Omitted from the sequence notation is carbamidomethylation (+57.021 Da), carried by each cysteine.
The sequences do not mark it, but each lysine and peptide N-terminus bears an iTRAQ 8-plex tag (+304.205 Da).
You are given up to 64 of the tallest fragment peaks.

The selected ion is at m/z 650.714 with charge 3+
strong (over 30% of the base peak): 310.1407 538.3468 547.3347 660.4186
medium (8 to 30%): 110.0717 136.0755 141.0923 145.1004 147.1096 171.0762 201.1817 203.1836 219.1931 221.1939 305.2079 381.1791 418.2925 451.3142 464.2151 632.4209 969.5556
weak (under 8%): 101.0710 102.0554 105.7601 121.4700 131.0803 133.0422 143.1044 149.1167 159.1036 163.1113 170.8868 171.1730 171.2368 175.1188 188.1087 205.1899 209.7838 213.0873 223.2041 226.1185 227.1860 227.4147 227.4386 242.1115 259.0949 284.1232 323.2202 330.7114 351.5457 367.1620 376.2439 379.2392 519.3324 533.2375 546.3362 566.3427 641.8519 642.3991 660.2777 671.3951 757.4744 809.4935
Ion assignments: 102.0554 [E immonium] | 213.0873 [internal PD] | 284.1232 [internal PDA] | 305.2079 [whole tag] | 418.2925 [b1] | 451.3142 [y1] | 538.3468 [y2] | 547.3347 [b2] | 632.4209 [a3] | 642.3991 [b3-H2O] | 660.4186 [b3] | 757.4744 [b4] | 809.4935 [y5] | 969.5556 [b6]
Sequences that fit:
1. LELPPDATSALSK - almost certain, 99%
PTMs: only the fixed ones | Formula: C73[13C]14H148N20[15N]2O27 | Share of listed intensity explained: 46% | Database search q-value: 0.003 | Order not fixed by the main ion series: P5-D6, A7-T8, S9-L11

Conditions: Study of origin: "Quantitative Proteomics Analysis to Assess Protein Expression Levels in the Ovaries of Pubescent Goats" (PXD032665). The origin of the sample is Capra hircus. Sample conditions: strain: Anhui white goat; material: ovary; itraq mix: prepubertal and pubertal ovaries. Proteolytic enzyme: trypsin. Measured on Q Exactive HF.